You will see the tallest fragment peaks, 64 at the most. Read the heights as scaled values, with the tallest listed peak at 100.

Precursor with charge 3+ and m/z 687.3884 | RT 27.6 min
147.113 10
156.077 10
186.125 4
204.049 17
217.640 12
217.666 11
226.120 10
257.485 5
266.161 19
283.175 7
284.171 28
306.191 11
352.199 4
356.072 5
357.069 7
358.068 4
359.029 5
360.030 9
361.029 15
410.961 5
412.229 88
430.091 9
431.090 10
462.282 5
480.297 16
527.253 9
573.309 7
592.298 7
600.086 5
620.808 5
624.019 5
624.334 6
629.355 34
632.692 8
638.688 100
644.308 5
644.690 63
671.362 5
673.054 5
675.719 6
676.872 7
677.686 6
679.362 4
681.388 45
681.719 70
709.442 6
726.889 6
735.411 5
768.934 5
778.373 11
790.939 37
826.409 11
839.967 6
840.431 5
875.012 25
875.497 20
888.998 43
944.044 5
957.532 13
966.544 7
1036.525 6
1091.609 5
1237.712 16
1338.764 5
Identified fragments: 147.113: y1+; 284.171: y2+; 480.297: y4+; 709.442: y6+; 1237.712: y10+; 676.872: y11++; 306.191: b5++; 412.229: b7++; 726.889: b12++; 790.939: b13++; 888.998: b15++; 957.532: b16++; 266.161: y2-H2O+; 462.282: y4-H2O+; 681.388: prec-H2O+++; 681.719: prec-NH3+++
Top candidate: AIRRNPDTQWITKPVHK
Assignment confidence: 0.99
Elemental formula: C92H150N30O24 | Precursor mass error: -0.3 ppm | Matched intensity: 43% | Source protein: Large ribosomal subunit protein eL15 (Rpl15, Q9CZM2) | Protein positions: 141-157

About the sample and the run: Taxonomy: Mus musculus. Sample conditions: strain: NRAS-mutated mouse melanoma cells; material: cultured melanoma cells; medium: HAM F-12 with 10% fetal bovine serum; extract: anti-ARAF immunoprecipitation, on-bead tryptic digest. Proteolytic enzyme: trypsin. Tandem mass spectra were obtained on Q Exactive HF-X by means of HCD fragmentation.